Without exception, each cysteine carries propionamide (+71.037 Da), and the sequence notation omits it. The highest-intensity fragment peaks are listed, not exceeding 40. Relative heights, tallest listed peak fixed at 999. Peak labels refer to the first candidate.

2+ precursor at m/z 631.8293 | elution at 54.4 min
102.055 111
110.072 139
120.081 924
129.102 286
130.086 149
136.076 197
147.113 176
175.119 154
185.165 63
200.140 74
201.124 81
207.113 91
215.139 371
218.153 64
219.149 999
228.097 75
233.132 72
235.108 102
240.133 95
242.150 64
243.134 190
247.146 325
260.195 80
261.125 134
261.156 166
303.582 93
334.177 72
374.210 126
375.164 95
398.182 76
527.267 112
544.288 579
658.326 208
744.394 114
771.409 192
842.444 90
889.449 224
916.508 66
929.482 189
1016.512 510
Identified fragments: 147.11 = y1+ +K, 261.16 = y2+ +N, 544.29 = y4+ +PW, 658.33 = y5+ +N, 771.41 = y6+ +L, 842.44 = y7+ +A, 929.48 = y8+ +S, 1016.51 = y9+ +S, 247.15 = b2+ +VF, 334.18 = b3+ +S, 129.10 = y1-H2O+, 130.09 = y1-NH3+, 527.27 = y4-NH3+, 219.15 = a2+, 207.11 = int(FS-CO), 235.11 = int(FS), 398.18 = int(NPW), 120.08 = Imm-F
Putative IDs: {"VFSSALNPWNK": 0.99}
Mods: none
Molecular formula: C59H87N15O16
Monoisotopic mass: 1261.6455 Da
Error: -1.2 ppm
Cleavages seen: 8 of 10
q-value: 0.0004
From protein: 4-hydroxyphenylpyruvate dioxygenase (HPD, Q5EA20)
Location: 70-80
Order not shown by the fragments: V1-F2, P8-W9

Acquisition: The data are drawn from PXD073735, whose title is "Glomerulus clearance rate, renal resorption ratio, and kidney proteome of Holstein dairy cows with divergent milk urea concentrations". Sample: Bos taurus. Conditions of this sample: strain: German Holstein; material: kidney cortex and medulla; medium: total mixed ration, 15% crude protein. The peptides result from digestion with trypsin. The data come from Q Exactive HF.